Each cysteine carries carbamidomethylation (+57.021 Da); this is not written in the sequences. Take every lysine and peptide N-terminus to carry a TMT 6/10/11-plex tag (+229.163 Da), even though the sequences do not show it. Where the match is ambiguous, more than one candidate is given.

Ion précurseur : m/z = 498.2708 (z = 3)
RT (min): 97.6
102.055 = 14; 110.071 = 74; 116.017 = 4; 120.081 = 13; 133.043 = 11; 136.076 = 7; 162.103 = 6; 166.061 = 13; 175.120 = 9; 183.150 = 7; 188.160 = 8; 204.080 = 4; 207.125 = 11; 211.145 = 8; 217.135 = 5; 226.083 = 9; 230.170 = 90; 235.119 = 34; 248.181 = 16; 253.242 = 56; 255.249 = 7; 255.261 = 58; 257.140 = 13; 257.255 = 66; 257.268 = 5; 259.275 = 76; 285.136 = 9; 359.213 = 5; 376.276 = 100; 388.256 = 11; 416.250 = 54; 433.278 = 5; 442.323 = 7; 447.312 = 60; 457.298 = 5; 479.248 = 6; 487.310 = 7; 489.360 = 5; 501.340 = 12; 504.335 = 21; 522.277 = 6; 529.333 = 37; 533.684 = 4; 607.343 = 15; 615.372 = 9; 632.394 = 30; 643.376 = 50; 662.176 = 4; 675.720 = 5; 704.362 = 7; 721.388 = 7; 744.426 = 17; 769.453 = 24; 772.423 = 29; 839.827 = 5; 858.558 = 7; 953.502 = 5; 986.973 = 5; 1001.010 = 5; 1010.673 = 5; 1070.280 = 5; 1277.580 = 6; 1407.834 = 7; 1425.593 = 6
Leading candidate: WINENCAK
P(correct): 99%
Mods: only the fixed ones
Cleavages seen: 7 of 7
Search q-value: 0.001
Residues the ladder does not order: none
Fragment matches: y1 376.276, whole tag 230.170, y2 447.312, b1 416.250, b3 643.376, b2 529.333, b4 772.423, a4 744.426, y3 607.343, imm(E) 102.055, a2 501.340, imm(C(cam)) 133.043, a1 388.256, y4 721.388, y4-NH3 704.362

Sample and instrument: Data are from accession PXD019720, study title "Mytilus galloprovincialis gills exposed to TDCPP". This one is from Mytilus galloprovincialis. Experimental condition: run type: fraction series; material: gills; mixed conditions: control, solvent control (acetone) and TDCPP 10 µg/L at 7 and 28 days; extract: high pH reversed-phase peptide fraction; fraction: fraction 6. Protein digestion was performed with trypsin. The instrument in this experiment was LTQ Orbitrap Elite.